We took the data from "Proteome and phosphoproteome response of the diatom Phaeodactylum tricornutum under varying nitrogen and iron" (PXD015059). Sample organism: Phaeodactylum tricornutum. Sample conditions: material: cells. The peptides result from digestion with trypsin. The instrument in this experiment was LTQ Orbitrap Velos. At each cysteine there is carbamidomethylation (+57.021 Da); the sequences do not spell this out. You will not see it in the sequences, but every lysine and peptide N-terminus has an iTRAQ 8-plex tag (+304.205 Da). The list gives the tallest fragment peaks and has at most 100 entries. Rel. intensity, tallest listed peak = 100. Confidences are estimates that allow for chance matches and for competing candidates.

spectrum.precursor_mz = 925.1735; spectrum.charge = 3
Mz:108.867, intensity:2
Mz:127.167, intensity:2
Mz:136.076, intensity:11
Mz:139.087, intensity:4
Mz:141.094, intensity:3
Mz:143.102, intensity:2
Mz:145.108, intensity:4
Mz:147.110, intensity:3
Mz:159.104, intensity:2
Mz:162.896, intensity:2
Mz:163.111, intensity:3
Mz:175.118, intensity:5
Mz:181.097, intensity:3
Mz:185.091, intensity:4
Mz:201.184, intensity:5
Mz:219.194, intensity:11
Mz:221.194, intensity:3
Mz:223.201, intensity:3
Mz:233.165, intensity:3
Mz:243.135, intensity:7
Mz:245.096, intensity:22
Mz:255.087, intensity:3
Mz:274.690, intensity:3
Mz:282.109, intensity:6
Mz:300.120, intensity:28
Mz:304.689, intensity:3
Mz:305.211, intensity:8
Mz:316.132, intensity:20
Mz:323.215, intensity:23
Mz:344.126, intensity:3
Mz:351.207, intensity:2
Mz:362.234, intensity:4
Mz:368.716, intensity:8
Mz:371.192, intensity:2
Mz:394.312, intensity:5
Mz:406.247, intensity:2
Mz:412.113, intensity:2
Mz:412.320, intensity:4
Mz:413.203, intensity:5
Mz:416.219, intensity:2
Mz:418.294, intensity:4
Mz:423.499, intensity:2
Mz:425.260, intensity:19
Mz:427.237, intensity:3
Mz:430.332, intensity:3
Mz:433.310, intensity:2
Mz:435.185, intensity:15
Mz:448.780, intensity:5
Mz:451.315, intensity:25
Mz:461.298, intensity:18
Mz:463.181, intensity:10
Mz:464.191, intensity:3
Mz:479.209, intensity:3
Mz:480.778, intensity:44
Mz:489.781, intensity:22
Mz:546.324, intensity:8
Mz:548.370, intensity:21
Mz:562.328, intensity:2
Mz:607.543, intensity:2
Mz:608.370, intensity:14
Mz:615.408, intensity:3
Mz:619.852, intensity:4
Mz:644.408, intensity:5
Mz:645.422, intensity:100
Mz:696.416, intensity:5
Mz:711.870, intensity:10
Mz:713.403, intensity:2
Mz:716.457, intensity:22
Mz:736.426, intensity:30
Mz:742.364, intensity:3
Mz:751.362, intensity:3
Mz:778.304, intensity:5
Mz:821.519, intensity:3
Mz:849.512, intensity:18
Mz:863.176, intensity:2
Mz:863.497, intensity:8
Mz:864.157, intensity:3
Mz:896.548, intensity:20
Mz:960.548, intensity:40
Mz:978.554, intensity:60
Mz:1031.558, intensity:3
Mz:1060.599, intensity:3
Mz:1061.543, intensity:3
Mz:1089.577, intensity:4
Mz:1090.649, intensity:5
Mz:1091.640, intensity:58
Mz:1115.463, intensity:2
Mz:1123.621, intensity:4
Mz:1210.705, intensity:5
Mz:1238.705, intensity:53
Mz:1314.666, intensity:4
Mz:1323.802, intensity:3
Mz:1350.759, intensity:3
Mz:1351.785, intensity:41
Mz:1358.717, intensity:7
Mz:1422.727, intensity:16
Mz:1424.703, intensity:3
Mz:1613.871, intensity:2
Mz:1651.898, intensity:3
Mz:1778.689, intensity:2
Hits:
1) GVFQLELFLPSDYPM[Oxidation]APPK: 0.99
Modifications: oxidation on M15; Molecular formula: C117[13C]14H201N27[15N]2O34S; Monoisotopic mass: 2772.5022 Da; Bonds covered: 16 of 18; Species: Phaeodactylum tricornutum; Measured neutral mass: 2772.499 Da
Fragment annotation: 645.422 is y3, 978.554 is b6, 1091.640 is b7, 1238.705 is b8, 480.778 is y6++, 1351.785 is b9, 960.548 is y6, 736.426 is b4, 300.120 is int(PSD), 451.315 is y1, 323.215 is y3++, 716.457 is y4, 245.096 is int(PM[Oxidation]), 548.370 is y2, 896.548 is y6-CH4SO, 316.132 is int(PM[Oxidation]A), 849.512 is b5, 461.298 is b2, 1422.727 is y10, 608.370 is b3, 136.076 is imm. Y, 463.181 is int(PSDY), 711.870 is y10++, 305.211 is intact tag, 863.497 is y5, 1358.717 is y10-CH4SO, 243.135 is int(LE), 282.109 is int(PSD-H2O), 1210.705 is a8, 448.780 is y6-CH4SO++, 413.203 is int(LPSD), 185.091 is int(PS), 362.234 is b1, 1123.621 is y7, 1323.802 is a9, 821.519 is a5, 274.690 is y2++, 371.192 is int(QLE), 433.310 is a2